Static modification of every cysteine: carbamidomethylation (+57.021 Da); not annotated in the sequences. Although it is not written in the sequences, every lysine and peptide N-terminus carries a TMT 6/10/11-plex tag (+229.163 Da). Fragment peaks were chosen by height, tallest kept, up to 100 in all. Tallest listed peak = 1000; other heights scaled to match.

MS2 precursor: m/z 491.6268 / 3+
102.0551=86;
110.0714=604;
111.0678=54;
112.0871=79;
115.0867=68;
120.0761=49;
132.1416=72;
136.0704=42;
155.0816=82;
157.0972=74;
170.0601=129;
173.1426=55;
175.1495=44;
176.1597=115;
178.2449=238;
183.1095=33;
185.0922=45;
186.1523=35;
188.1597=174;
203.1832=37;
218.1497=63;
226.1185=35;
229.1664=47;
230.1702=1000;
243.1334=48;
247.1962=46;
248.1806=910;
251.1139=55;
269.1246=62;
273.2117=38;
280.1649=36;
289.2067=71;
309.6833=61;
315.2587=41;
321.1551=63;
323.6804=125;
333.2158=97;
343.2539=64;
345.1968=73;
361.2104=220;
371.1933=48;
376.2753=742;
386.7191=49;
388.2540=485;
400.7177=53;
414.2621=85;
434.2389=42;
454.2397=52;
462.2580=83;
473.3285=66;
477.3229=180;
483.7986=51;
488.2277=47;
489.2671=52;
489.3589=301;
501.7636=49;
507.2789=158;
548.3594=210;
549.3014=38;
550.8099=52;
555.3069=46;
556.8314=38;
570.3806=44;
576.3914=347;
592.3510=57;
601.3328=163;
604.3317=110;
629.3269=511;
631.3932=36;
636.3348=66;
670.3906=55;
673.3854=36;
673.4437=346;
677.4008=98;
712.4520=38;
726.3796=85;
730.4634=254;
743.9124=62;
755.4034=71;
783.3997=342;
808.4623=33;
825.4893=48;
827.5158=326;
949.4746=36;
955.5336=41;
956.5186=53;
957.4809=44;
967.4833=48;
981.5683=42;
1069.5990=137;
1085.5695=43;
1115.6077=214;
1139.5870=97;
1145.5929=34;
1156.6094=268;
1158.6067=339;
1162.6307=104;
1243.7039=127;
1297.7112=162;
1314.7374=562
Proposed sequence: MERPGPSLK
Posterior probability: 99%
Modified residues: only the fixed ones
Chemical formula: C59[13C]8H115N15[15N]2O17S
Error: -0.1 ppm
Explained intensity: 39%
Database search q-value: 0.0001
Precursor neutral mass: 1471.859 Da
Order not fixed by the main ion series: E2-R3
Interpreted peaks: immonium E = 102.06, immonium R-NH3 = 112.09, tag ion = 230.17, b3^2 = 323.68, a1 = 333.22, b1 = 361.21, y1 = 376.28, b5^2 = 400.72, y6^2 = 414.26, a2 = 462.26, y7-NH3^2 = 483.80, y2 = 489.36, b8^2 = 549.30, y8^2 = 556.83, y3 = 576.39, b3-NH3 = 629.33, y4 = 673.44, y5-H2O = 712.45, b4-NH3 = 726.38, y5 = 730.46, b5-NH3 = 783.40, y6 = 827.52, b7-NH3 = 967.48

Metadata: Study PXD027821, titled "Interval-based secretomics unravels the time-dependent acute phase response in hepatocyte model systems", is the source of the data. Species: Homo sapiens. The study measures time-resolved protein secretion of the hepatocyte cell lines HepG2 and HepaRG after acute-phase stimulation with IL1b or IL6, using short serum-free collection windows over several days. It also tests ADAM and matrix metalloprotease inhibitors, such as TAPI-0, for their effect on cell surface shedding. Samples were multiplexed with TMT labels. Digestion enzyme: trypsin. Instrument | Q Exactive.